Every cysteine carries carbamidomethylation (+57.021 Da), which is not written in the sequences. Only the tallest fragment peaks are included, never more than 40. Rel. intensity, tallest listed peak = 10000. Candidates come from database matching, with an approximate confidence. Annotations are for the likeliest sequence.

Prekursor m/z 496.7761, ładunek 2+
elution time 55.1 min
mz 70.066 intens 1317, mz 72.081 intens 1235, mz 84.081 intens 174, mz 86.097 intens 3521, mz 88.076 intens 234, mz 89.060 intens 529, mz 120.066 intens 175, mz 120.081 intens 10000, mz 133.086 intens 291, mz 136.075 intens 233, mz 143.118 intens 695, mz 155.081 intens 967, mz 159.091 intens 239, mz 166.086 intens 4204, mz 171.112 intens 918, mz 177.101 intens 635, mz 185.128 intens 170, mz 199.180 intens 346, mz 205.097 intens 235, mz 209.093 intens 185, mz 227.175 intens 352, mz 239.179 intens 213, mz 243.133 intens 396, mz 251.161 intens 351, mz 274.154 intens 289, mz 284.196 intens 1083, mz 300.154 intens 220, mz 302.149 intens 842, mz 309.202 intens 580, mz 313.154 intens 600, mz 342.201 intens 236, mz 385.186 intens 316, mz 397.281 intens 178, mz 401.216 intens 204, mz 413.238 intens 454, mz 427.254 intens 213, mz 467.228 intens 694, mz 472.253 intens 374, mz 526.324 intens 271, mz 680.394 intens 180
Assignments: 166.09 is y(1) +F, 313.15 is y(2) +F, 467.23 is y(4) +PG, 171.11 is b(2) +VA, 284.20 is b(3) +I, 397.28 is b(4) +I, 526.32 is b(5) +E, 680.39 is b(7) +PG, 143.12 is a(2), 155.08 is internal PG, 177.10 is internal GF-CO, 185.13 is internal AI, 199.18 is internal II-CO, 205.10 is internal GF, 227.18 is internal II, 243.13 is internal IE, 302.15 is internal PGF, 427.25 is internal AIIE, 70.07 is immonium P, 72.08 is immonium V, 86.10 is immonium L/I, 120.08 is immonium F
Sequence: VAIIEPGFF (prob. 0.99)
Theoretical neutral mass: 991.5379 Da; Share of listed intensity explained: 85%; Bond coverage: 6 of 8; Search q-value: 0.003; Termini: one end was not made by the enzyme

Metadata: The peptides result from digestion with trypsin. Fragmentation technique: HCD.